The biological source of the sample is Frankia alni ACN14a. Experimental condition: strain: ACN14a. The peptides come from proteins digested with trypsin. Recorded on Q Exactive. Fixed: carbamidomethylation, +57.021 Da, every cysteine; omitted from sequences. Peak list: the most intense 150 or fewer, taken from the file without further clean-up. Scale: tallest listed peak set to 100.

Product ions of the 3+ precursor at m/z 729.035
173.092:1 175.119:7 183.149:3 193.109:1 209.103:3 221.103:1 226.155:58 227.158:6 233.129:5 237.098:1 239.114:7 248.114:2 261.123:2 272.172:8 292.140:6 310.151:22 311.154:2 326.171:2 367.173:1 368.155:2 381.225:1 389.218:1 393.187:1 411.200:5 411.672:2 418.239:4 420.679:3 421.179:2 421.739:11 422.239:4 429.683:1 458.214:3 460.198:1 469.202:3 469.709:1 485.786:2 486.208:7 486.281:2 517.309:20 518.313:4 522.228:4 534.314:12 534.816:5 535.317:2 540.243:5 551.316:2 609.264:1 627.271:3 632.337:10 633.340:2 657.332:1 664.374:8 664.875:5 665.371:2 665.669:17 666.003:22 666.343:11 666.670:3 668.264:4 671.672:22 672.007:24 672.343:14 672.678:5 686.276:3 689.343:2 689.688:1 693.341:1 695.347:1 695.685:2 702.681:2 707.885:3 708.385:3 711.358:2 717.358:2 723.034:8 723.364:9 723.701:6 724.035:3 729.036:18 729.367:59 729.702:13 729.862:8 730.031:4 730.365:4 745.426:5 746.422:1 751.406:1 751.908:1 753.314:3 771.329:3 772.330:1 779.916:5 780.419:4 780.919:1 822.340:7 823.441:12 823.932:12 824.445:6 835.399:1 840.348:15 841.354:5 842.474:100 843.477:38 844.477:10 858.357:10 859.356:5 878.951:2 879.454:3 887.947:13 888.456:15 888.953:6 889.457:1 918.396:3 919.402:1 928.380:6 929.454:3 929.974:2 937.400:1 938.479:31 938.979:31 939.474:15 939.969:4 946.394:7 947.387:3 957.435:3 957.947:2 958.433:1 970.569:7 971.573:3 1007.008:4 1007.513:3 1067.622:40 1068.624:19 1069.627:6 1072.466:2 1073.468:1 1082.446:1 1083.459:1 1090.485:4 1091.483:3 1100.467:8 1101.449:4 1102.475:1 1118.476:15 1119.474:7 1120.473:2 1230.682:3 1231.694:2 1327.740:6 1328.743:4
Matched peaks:
y1 +R	175.119
y4 +ATA	418.239
y5 +V	517.309
y6 +D	632.337
y7 +I	745.426
y8 +P	842.474
y8²⁺	421.739
y9 +K	970.569
y9²⁺	485.786
y10 +P	1067.622
y10²⁺	534.314
y11 +Y	1230.682
y12 +P	1327.740
y12²⁺	664.374
y13²⁺ +S	707.885
y14²⁺ +S	751.406
y15²⁺ +G	779.916
y16²⁺ +S	823.441
y17²⁺ +E	887.947
y18²⁺ +T	938.479
y19²⁺ +H	1007.008
y19³⁺	671.672
b2 +TA	173.092
b3 +H	310.151
b4 +T	411.200
b5 +E	540.243
b6 +S	627.271
b8 +GS	771.329
b9 +S	858.357
b9²⁺	429.683
b11 +PY	1118.476
y17-H2O²⁺	878.951
y18-NH3²⁺	929.974
b3-H2O	292.140
b4-H2O	393.187
b5-H2O	522.228
b6-H2O	609.264
b8-H2O	753.314
b9-H2O	840.348
b9-H2O²⁺	420.679
b10-H2O	937.400
b10-H2O²⁺	469.202
b11-H2O	1100.467
a11	1090.485
precursor-H2O³⁺	723.034
precursor³⁺	729.036
internal-AH	209.103
internal-HT-H2O	221.103
internal-PK	226.155
internal-PY-CO	233.129
internal-HT	239.114
internal-PY	261.123
internal-PID	326.171
internal-HTE	368.155
internal-YPK	389.218
internal-PKPID	551.316
internal-PK+i	227.158
b3+i	311.154
b9-H2O²⁺+i	421.179
y8²⁺+i	422.239
y5+i	518.313
y10²⁺+i	534.816
y10²⁺+2i	535.317
y6+i	633.340
y12²⁺+i	664.875
y12²⁺+2i	665.371
y19³⁺+i	672.007
y19³⁺+2i	672.343
y19³⁺+3i	672.678
y13²⁺+i	708.385
precursor-H2O³⁺+i	723.364
precursor-H2O³⁺+2i	723.701
precursor-H2O³⁺+3i	724.035
y7+i	746.422
y14²⁺+i	751.908
b8+i	772.330
y15²⁺+i	780.419
y15²⁺+2i	780.919
b9-H2O+i	841.354
y8+i	843.477
y8+2i	844.477
b9+i	859.356
y17-H2O²⁺+i	879.454
y17²⁺+i	888.456
y17²⁺+2i	888.953
y17²⁺+3i	889.457
y18²⁺+i	938.979
y18²⁺+2i	939.474
y18²⁺+3i	939.969
y9+i	971.573
y19²⁺+i	1007.513
y10+i	1068.624
y10+2i	1069.627
a11+i	1091.483
b11+i	1119.474
b11+2i	1120.473
y11+i	1231.694
y12+i	1328.743
Top hit: TAHTESGSSPYPKPIDVATAR (0.99)
Elemental formula: C94H149N27O33; Calculated monoisotopic mass: 2184.0811 Da; Intensity explained: 76%; Backbone bonds with an ion: 17 of 20; Taxon: Frankia alni; Order not shown by the fragments: T1-A2, A18-A20